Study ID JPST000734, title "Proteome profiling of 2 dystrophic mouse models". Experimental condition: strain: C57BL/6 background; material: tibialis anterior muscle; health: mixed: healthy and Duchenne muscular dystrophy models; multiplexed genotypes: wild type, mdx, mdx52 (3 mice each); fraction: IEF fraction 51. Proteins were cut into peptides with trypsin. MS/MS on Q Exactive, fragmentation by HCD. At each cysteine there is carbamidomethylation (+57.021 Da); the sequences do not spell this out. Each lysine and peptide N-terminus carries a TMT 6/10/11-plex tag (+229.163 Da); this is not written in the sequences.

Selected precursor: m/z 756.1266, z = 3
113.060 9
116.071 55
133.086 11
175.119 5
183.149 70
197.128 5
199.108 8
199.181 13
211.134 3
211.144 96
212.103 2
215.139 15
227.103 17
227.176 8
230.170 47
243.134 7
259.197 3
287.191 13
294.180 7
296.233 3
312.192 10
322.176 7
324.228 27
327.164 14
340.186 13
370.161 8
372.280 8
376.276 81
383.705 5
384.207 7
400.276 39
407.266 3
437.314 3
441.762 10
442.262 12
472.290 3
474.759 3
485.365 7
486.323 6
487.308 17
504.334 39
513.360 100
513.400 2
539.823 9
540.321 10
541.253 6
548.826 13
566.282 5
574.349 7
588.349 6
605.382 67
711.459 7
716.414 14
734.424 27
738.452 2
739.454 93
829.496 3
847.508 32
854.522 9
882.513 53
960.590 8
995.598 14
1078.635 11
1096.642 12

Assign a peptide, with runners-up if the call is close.
GLLPEE(me)LTPLILETQK, 90%

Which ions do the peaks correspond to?
183.15 is int(LP-CO); 197.13 is int(LT-H2O); 199.11 is int(TP); 199.18 is int(LL-CO); 211.14 is int(LP); 215.14 is int(LT); 227.10 is int(PE); 227.18 is int(LL); 230.17 is whole tag; 243.13 is int(LE); 259.20 is a1; 287.19 is b1; 294.18 is int(LTP-H2O); 312.19 is int(LTP); 322.18 is int(LPE-H2O); 324.23 is int(LLP); 340.19 is int(LPE); 370.16 is int(PEE(me)); 372.28 is a2; 376.28 is y1; 400.28 is b2; 437.31 is int(PLIL); 472.29 is y6-NH3++; 485.37 is a3; 486.32 is y2-H2O; 487.31 is y2-NH3; 504.33 is y2; 513.36 is b3; 588.35 is y3-NH3; 605.38 is y3; 711.46 is a5; 716.41 is y4-H2O; 734.42 is y4; 739.45 is b5; 829.50 is y5-H2O; 847.51 is y5; 854.52 is a6; 882.51 is b6; 960.59 is y6; 995.60 is b7; 1078.64 is b8-H2O; 1096.64 is b8